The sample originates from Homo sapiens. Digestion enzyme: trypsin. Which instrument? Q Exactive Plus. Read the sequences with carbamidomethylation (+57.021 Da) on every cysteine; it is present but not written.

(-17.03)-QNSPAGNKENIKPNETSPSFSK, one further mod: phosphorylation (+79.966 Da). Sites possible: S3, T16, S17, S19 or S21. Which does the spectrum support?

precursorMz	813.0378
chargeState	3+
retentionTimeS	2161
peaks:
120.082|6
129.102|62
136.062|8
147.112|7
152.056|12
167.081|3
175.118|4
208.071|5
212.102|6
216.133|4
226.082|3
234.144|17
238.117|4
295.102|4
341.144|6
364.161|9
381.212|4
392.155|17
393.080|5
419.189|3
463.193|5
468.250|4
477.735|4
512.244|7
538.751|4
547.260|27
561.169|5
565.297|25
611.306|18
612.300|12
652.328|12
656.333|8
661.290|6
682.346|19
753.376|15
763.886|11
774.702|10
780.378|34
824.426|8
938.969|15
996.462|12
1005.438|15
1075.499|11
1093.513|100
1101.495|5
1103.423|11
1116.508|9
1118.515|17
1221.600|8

It is S3, and not T16, that fits y10++ at 547.260, y11++ at 611.306 and y10+ at 1093.513. A modification at S3 accounts for y10++ at 547.260, y11++ at 611.306 and y10+ at 1093.513, whereas one at S17 does not. What is seen for y10++ at 547.260, y5+ at 565.297 and y10+ at 1093.513 fits S3 and does not fit S19. Assigned site S3: (-17.03)-QNS(+79.97)PAGNKENIKPNETSPSFSK.

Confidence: 99%
Assigned peaks: 147.11 [y1+]; 234.14 [y2+]; 381.21 [y3+]; 565.30 [y5+]; 652.33 [y6+]; 753.38 [y7+]; 996.46 [y9+]; 1093.51 [y10+]; 547.26 [y10++]; 1221.60 [y11+]; 611.31 [y11++]; 938.97 [y17++]; 682.35 [y19+++]; 226.08 [b2+]; 393.08 [b3+]; 561.17 [b5+]; 129.10 [y1-H2O+]; 216.13 [y2-H2O+]; 1075.50 [y10-H2O+]; 538.75 [y10-NH3++]; 208.07 [b2-H2O+]; 295.10 [b3-H3PO4+]; 392.16 [b4-H3PO4+]; 463.19 [b5-H3PO4+]; 1005.44 [b10-H3PO4+]; 1118.52 [b11-H3PO4+]; 780.38 [prec-H3PO4+++]; 212.10 [int(PN)]; 341.14 [int(PNE)]; 419.19 [int(SPSF)]; 120.08 [F immonium]